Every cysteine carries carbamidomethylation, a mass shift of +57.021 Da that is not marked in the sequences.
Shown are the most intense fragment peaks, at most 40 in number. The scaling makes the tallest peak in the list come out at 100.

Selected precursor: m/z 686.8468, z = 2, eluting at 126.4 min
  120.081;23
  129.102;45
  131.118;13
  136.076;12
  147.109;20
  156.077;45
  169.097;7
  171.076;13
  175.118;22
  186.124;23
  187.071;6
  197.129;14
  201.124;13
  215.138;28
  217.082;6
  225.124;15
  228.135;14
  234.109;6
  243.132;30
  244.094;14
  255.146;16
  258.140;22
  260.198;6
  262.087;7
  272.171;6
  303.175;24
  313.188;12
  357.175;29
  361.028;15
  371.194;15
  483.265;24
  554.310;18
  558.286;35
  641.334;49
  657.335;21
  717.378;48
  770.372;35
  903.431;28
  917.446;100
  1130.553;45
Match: IENVFESAPNPR, confident, 99%
Mods: none
Monoisotopic mass: 1371.6783 Da
Precursor error: +0.6 ppm
Share of listed intensity explained: 49%
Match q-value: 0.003
Protein match: Collagen alpha-3(VI) chain (COL6A3, P12111)
Organism: Homo sapiens
Observed mass: 1371.679 Da
Specificity: one end was not made by the enzyme
Stretches of unproven order: I1-E2, S7-A8, P9-N10
Peak identities: y8 (917.45) | y6 (641.33) | y10 (1130.55) | y7 (770.37) | b2 (243.13) | b3 (357.18) | a2 (215.14) | y4 (483.27) | F immonium (120.08) | y1 (175.12) | y2-NH3 (255.15) | b2-H2O (225.12) | internal EN (244.09) | internal AP (169.10) | internal ES (217.08) | y2 (272.17)

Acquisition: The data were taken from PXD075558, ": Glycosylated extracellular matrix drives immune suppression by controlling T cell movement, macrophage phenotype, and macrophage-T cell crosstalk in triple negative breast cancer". The sample comes from Homo sapiens. The digest was prepared with trypsin. Source instrument: Q Exactive.